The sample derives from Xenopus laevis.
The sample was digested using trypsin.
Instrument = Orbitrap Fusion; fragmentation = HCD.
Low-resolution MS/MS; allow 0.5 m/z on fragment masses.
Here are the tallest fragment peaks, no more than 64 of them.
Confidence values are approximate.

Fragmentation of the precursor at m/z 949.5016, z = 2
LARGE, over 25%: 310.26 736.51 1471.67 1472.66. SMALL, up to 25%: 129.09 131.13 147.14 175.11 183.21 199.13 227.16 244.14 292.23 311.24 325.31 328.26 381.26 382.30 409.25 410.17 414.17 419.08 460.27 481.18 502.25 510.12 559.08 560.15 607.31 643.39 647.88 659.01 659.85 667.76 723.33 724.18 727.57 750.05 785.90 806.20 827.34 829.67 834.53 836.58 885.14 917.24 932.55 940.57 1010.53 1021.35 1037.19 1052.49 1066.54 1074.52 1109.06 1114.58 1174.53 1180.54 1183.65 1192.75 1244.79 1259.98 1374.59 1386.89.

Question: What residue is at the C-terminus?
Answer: Arginine (R).

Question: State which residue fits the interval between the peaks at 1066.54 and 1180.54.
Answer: A difference of 114.00 is observed; it matches asparagine (N), residue mass 114.04.

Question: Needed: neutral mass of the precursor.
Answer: Mass (neutral) 1896.989 Da, computed as (m/z − 1.00728) × 2.

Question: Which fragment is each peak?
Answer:
175.11,y_1
199.13,a_2
227.16,b_2
244.14,y_2-H2O
310.26,b_3-H2O
328.26,b_3
409.25,b_4-H2O
419.08,y_4-NH3
460.27,y_9-H2O++
723.33,y_7
724.18,y_7 M+1
727.57,y_14-H2O++
736.51,y_14++
785.90,y_15++
827.34,y_16-H2O++
836.58,y_16++
940.57,precursor-H2O++
1066.54,y_10
1074.52,b_10
1180.54,y_11
1244.79,b_12-H2O
1374.59,y_13
1471.67,y_14
1472.66,y_14 M+1

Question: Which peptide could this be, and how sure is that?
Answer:
  IITVPGHNEITSSLSSSR (high)

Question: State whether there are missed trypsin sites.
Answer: Count: 0.

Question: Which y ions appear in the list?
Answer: y1, y7, y10, y11, y13, y14, y15 and y16.